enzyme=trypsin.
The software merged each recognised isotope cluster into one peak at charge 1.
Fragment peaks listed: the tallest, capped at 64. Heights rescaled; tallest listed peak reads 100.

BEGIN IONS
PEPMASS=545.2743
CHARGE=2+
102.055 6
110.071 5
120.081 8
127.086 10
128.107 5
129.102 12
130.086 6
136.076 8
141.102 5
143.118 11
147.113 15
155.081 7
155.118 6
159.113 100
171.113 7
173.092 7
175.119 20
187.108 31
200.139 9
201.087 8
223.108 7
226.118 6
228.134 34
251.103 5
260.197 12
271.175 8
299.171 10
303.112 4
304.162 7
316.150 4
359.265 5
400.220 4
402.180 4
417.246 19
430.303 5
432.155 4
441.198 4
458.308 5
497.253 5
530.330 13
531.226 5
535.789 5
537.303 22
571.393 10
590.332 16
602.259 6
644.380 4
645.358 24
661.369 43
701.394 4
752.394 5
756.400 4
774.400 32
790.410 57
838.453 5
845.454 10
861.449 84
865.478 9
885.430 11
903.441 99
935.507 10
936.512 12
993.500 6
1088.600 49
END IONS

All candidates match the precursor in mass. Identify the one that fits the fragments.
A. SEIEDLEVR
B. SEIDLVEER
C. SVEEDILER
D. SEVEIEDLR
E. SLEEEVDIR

The peptide is SVEEDILER (C).

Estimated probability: 99%
Ions assigned: 102.055 is immonium E | 159.113 is a2 | 175.119 is y1 | 187.108 is b2 | 304.162 is y2 | 316.150 is b3 | 400.220 is y3-NH3 | 417.246 is y3 | 530.330 is y4 | 645.358 is y5 | 774.400 is y6 | 885.430 is y7-H2O | 903.441 is y7